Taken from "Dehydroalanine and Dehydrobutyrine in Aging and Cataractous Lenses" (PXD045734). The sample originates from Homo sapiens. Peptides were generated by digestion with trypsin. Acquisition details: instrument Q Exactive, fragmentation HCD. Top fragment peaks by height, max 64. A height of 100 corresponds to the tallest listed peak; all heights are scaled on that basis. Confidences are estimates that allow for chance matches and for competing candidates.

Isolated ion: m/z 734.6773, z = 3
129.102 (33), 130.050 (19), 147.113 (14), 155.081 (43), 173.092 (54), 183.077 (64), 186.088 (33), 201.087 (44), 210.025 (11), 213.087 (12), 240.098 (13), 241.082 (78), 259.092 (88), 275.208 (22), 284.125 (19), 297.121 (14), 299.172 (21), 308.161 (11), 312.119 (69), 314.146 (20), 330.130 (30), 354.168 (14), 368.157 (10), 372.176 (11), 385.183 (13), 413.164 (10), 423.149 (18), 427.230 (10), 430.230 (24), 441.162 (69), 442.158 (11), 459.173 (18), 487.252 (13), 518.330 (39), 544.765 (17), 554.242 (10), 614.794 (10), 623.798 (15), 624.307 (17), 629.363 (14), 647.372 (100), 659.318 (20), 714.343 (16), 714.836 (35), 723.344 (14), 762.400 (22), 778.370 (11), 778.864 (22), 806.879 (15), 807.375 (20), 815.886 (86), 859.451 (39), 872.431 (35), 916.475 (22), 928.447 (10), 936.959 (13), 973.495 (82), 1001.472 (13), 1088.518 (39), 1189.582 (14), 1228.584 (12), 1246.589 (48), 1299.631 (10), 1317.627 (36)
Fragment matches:
147.113	y1
275.208	y2
518.330	y5
647.372	y6
762.400	y7
859.451	y8
430.230	y8(2+)
916.475	y9
973.495	y10
487.252	y10(2+)
1088.518	y11
544.765	y11(2+)
1246.589	y13
623.798	y13(2+)
1317.627	y14
659.318	y14(2+)
723.344	y15(2+)
815.886	y17(2+)
872.431	y18(2+)
936.959	y19(2+)
1001.472	y20(2+)
201.087	b2
330.130	b3
459.173	b4
129.102	y1-H2O
629.363	y6-H2O
1228.584	y13-H2O
614.794	y13-H2O(2+)
714.343	y15-H2O(2+)
714.836	y15-NH3(2+)
778.370	y16-H2O(2+)
778.864	y16-NH3(2+)
806.879	y17-H2O(2+)
807.375	y17-NH3(2+)
183.077	b2-H2O
312.119	b3-H2O
441.162	b4-H2O
554.242	b5-H2O
173.092	a2
155.081	int GP
186.088	int GQ
213.087	int PD
241.082	int EE-H2O
259.092	int EE
299.172	int LGQ
314.146	int GQQ
354.168	int EEL-H2O
372.176	int EEL
385.183	int GQQA
427.230	int LGQQ
Rank 1: EAEELGQQAGTN(deam)GGPDQ(deam)GSVKK (confident, 99%)
PTMs: deamidation on N12 and deamidation on Q17; Elemental formula: C89H144N26O39; Calculated mass: 2201.0084 Da; Error: +0.8 ppm; Explained intensity: 90%; Protein: Gap junction alpha-8 protein (GJA8, P48165); Species: Homo sapiens; Observed mass: 2201.010 Da; Order taken from the database: E1-A2, G6-Q7, G10-T11, G18-V20